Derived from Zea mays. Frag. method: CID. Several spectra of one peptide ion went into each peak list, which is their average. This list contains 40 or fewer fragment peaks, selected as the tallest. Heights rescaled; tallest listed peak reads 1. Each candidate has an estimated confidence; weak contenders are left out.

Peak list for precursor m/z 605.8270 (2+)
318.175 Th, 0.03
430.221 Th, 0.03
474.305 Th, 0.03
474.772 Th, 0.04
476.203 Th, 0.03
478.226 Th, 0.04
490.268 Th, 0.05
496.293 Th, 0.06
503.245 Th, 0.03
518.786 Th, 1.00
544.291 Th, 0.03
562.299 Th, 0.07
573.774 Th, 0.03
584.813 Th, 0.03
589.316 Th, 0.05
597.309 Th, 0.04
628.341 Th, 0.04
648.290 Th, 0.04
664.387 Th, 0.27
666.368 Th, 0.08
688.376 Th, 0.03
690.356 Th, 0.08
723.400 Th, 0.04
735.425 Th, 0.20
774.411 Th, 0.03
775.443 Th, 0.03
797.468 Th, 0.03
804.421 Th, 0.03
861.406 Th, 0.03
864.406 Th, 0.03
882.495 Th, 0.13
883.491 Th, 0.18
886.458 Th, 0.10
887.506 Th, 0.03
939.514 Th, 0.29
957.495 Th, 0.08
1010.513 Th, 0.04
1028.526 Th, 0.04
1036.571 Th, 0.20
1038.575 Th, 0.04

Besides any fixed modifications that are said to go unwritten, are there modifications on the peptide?
The answer is no.

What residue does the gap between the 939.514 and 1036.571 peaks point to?
The gap amounts to 97.057; the matching residue is proline (P) at residue mass 97.053.

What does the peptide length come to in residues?
Its length is 12 residues.

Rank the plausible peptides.
SSPGFAGLFLSK, confident, 99%

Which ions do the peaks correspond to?
318.175	int GLF
476.203	b5
518.786	y10²⁺
562.299	y11²⁺
597.309	precursor-NH3²⁺
664.387	y6
735.425	y7
864.406	b9
882.495	y8
939.514	y9
1036.571	y10

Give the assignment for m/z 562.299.
m/z 562.299 is identified as y11²⁺, representing the last 11 residues (SPGFAGLFLSK), charge 2+.

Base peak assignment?
That peak, m/z 518.786, is y10²⁺: the last 10 residues (PGFAGLFLSK), charge 2+.